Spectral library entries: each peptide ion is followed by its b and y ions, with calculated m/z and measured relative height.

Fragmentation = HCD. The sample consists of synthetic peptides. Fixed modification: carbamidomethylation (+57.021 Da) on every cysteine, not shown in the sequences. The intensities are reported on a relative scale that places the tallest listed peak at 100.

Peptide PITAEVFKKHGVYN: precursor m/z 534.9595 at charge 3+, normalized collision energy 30
```text
133.061(42.0) "y1"
211.144(26.0) "b2"
296.124(19.0) "y2"
312.192(9.0) "b3"
496.769(4.0) "y8++"
512.271(10.0) "b5"
546.303(9.0) "y9++"
610.825(8.0) "y10++"
611.340(12.0) "b6"
646.343(15.0) "y11++"
654.377(10.0) "b12++"
696.867(100.0) "y12++"
717.368(8.0) "y6"
735.909(7.0) "b13++"
753.409(42.0) "y13++"
845.463(6.0) "y7"
992.531(6.0) "y8"
```

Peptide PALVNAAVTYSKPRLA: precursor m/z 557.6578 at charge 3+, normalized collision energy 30
```text
169.097(100.0) "b2"
282.181(57.0) "b3"
292.698(2.0) "y5++"
336.214(6.0) "y6++"
359.240(3.0) "y3"
381.250(15.0) "b4"
417.745(19.0) "y7++"
456.293(64.0) "y4"
468.269(28.0) "y8++"
495.293(11.0) "b5"
517.803(12.0) "y9++"
553.322(19.0) "y10++"
566.330(24.0) "b6"
584.388(17.0) "y5"
588.840(17.0) "y11++"
637.367(35.0) "b7"
645.862(55.0) "y12++"
671.420(55.0) "y6"
695.396(62.0) "y13++"
736.435(9.0) "b8"
751.938(58.0) "y14++"
787.457(71.0) "y15++"
791.459(4.0) "b15++"
834.483(41.0) "y7"
837.483(5.0) "b9"
935.531(56.0) "y8"
1034.599(21.0) "y9"
1105.636(13.0) "y10"
1176.674(5.0) "y11"
1290.716(6.0) "y12"
```

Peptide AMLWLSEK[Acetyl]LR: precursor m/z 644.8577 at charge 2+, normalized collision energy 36
```text
175.119(14.0) "y1"
203.085(51.0) "b2"
288.203(5.0) "y2"
316.169(18.0) "b3"
458.309(14.0) "y3"
502.248(8.0) "b4"
587.351(13.0) "y4"
615.332(3.0) "b5"
674.383(89.0) "y5"
787.467(100.0) "y6"
973.547(66.0) "y7"
1086.631(23.0) "y8"
```

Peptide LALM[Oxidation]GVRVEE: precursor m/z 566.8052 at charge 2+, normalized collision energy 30
```text
148.060(13.0) "y1"
185.128(73.0) "b2"
298.213(24.0) "b3"
379.223(10.0) "b7++"
418.203(15.0) "y7++"
445.248(8.0) "b4"
474.745(87.0) "y8++"
493.279(8.0) "b9++"
510.263(9.0) "y9++"
532.273(24.0) "y4"
631.341(11.0) "y5"
688.362(100.0) "y6"
835.398(83.0) "y7"
856.507(6.0) "b8"
948.482(46.0) "y8"
1019.519(29.0) "y9"
```

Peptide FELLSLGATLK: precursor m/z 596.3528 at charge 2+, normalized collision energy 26
```text
147.113(5.0) "y1"
260.197(4.0) "y2"
277.118(100.0) "b2"
361.245(7.0) "y3"
390.202(51.0) "b3"
432.282(5.0) "y4"
458.297(5.0) "y9++"
489.303(27.0) "y5"
503.286(10.0) "b4"
590.318(6.0) "b5"
602.387(19.0) "y6"
689.419(86.0) "y7"
703.403(3.0) "b6"
802.503(65.0) "y8"
915.587(100.0) "y9"
932.509(1.0) "b9"
1044.630(9.0) "y10"
```

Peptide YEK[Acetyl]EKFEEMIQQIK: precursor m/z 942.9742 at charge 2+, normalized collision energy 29
```text
147.113(17.0) "y1"
260.197(25.0) "y2"
293.113(7.0) "b2"
388.255(21.0) "y3"
463.219(60.0) "b3"
516.314(26.0) "y4"
592.261(38.0) "b4"
628.779(18.0) "b9++"
629.398(9.0) "y5"
720.356(6.0) "b5"
749.350(26.0) "b11++"
760.439(21.0) "y6"
796.921(100.0) "y12++"
813.379(30.0) "b12++"
861.443(22.0) "y13++"
867.425(21.0) "b6"
889.481(23.0) "y7"
996.467(15.0) "b7"
1018.524(38.0) "y8"
1125.510(18.0) "b8"
1165.592(64.0) "y9"
1256.550(29.0) "b9"
1293.687(45.0) "y10"
1369.634(34.0) "b10"
1422.730(36.0) "y11"
1497.693(15.0) "b11"
```

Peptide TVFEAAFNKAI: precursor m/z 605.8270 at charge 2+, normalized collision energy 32
```text
201.123(53.0) "b2"
331.234(7.0) "y3"
445.277(13.0) "y4"
477.234(3.0) "b4"
505.769(2.0) "y9++"
592.345(18.0) "y5"
663.382(26.0) "y6"
734.420(74.0) "y7"
863.462(44.0) "y8"
1010.531(100.0) "y9"
1109.599(2.0) "y10"
```

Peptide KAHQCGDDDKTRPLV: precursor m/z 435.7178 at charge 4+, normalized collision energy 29
```text
118.086(18.0) "y1"
169.103(5.0) "b3++"
200.139(3.0) "b2"
209.101(7.0) "b5+++"
231.170(2.0) "y2"
233.132(4.0) "b4++"
313.147(3.0) "b5++"
328.223(8.0) "y3"
337.198(17.0) "b3"
341.658(3.0) "b6++"
357.237(19.0) "y6++"
399.172(14.0) "b7++"
414.751(100.0) "y7++"
425.871(1.0) "y11+++"
456.685(50.0) "b8++"
465.257(4.0) "b4"
468.558(6.0) "y12+++"
471.549(2.0) "b12+++"
472.264(11.0) "y8++"
484.324(13.0) "y4"
503.900(2.0) "b13+++"
514.199(9.0) "b9++"
529.777(3.0) "y9++"
537.923(29.0) "y14+++"
541.595(10.0) "b14+++"
558.288(24.0) "y10++"
585.372(67.0) "y5"
638.304(18.0) "y11++"
702.333(6.0) "y12++"
713.467(2.0) "y6"
```

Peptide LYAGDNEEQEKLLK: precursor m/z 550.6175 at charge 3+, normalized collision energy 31
```text
147.113(17.0) "y1"
260.197(10.0) "y2"
277.155(19.0) "b2"
348.192(2.0) "b3"
373.281(7.0) "y3"
501.376(5.0) "y4"
565.806(11.0) "y9++"
623.320(7.0) "y10++"
630.419(3.0) "y5"
651.830(32.0) "y11++"
687.349(100.0) "y12++"
758.477(6.0) "y6"
768.881(31.0) "y13++"
887.520(11.0) "y7"
1016.562(5.0) "y8"
1130.605(3.0) "y9"
1245.632(2.0) "y10"
1302.654(2.0) "y11"
```